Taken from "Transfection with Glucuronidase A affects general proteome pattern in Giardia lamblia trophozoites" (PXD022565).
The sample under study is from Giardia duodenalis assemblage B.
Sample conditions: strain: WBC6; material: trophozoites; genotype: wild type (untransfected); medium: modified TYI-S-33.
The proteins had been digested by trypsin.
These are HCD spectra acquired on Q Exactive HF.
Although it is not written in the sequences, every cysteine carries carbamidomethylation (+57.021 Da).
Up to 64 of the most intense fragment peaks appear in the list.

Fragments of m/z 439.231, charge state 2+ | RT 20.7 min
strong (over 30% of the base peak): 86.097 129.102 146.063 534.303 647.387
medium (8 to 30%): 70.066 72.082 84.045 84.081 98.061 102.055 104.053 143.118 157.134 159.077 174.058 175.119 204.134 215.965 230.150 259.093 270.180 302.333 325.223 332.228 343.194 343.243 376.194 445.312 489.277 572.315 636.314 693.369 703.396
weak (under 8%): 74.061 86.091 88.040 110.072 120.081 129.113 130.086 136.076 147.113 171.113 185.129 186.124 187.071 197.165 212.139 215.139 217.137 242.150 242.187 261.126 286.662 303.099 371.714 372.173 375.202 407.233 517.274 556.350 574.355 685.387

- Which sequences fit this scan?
  AGIM[+15.9949]LNSR
Confidence: 0.99

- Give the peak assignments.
  * 86.097 = imm L/I
* 104.053 = imm M
* 129.113 = imm R
* 175.119 = y(1)
* 242.150 = b(3)
* 375.202 = y(6)++
* 376.194 = y(3)
* 407.233 = prec-CH4SO++
* 489.277 = y(4)
* 572.315 = y(5)-CH4SO
* 636.314 = y(5)

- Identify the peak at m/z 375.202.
  m/z 375.202: y(6)++, the last 6 residues (IMLNSR), charge 2+.